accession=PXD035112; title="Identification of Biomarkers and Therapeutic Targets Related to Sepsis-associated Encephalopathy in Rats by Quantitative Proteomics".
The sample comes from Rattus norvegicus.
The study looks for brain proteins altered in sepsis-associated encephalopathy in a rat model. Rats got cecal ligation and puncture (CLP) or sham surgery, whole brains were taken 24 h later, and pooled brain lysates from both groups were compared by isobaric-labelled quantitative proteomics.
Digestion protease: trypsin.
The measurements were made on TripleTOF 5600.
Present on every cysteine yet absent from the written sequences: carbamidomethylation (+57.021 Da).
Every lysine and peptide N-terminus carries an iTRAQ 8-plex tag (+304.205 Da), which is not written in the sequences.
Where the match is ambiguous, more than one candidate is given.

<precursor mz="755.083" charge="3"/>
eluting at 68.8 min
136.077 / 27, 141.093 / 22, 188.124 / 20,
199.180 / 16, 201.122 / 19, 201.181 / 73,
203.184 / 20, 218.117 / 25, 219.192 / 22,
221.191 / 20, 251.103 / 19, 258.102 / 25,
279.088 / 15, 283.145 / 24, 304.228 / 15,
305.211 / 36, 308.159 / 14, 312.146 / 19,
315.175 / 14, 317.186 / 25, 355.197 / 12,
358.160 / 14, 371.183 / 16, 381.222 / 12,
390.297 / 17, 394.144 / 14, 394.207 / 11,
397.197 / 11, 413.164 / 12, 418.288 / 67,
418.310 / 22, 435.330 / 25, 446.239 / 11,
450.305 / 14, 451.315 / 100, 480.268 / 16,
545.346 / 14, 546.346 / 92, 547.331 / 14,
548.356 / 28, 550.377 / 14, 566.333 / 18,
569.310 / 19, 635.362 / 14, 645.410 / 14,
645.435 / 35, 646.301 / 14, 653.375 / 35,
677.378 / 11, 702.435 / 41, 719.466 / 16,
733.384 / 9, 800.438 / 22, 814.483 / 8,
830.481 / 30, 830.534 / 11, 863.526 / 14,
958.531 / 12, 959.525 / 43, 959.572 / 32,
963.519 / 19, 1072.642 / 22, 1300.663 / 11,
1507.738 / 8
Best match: LQVGQELIDYFSDK
Reliability: near certain, 99%
Elemental formula: C89[13C]14H163N23[15N]2O31
Bonds covered: 8 of 13
Protein: Cytoplasmic linker associated protein 1 (Clasp1, F1LNQ9)
Species: Rattus norvegicus
Neutral mass: 2262.227 Da
Fragment ions:
mz,ion
136.077,imm Y
305.211,whole tag
390.297,a1
451.315,y1
546.346,b2
635.362,y3-H2O
645.435,b3
653.375,y3
702.435,b4
800.438,y4
963.519,y5
1072.642,b7